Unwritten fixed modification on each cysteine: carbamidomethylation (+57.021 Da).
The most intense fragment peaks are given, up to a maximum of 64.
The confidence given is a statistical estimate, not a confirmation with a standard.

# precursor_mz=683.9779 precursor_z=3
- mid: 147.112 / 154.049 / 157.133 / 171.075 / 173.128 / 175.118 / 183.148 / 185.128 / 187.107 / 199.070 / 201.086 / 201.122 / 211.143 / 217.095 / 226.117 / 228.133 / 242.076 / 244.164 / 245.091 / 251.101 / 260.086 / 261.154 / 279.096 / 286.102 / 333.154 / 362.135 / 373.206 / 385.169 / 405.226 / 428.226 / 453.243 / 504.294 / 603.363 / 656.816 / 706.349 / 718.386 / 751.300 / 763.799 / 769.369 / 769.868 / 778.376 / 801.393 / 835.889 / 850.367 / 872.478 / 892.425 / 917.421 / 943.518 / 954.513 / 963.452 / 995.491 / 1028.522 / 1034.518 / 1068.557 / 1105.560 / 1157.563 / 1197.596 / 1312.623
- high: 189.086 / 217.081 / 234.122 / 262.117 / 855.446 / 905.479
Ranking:
1. SEYDGSVDENVHDVVVMR - 99%
Chemical formula: C85H132N24O33S | Calculated mass: 2048.9109 Da | Error: +0.5 ppm | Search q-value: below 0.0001 | Taxon: Sparus aurata | Residues whose order the peaks leave open: S1-E2, G5-S6, V16-M17
Peak labels:
- y1 +R, 175.118
- y3 +VM, 405.226
- y4 +V, 504.294
- y5 +V, 603.363
- y6 +D, 718.386
- y7 +H, 855.446
- y7²⁺, 428.226
- y8 +V, 954.513
- y9 +N, 1068.557
- y10 +E, 1197.596
- y11 +D, 1312.623
- y11²⁺, 656.816
- y12²⁺ +V, 706.349
- y14²⁺ +GS, 778.376
- y15²⁺ +D, 835.889
- y16²⁺ +Y, 917.421
- b2 +SE, 217.081
- y14-H2O²⁺, 769.369
- y14-NH3²⁺, 769.868
- b2-H2O, 199.070
- b3-H2O, 362.135
- a2, 189.086
- int(DGS-H2O), 242.076
- int(DGS), 260.086

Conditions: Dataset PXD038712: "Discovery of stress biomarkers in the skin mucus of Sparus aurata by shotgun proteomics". The biological material was derived from Sparus aurata. Sample details: material: skin mucus; treatment: hypoxia. Peptides were produced with trypsin as the protease. The peptides were measured on Q Exactive.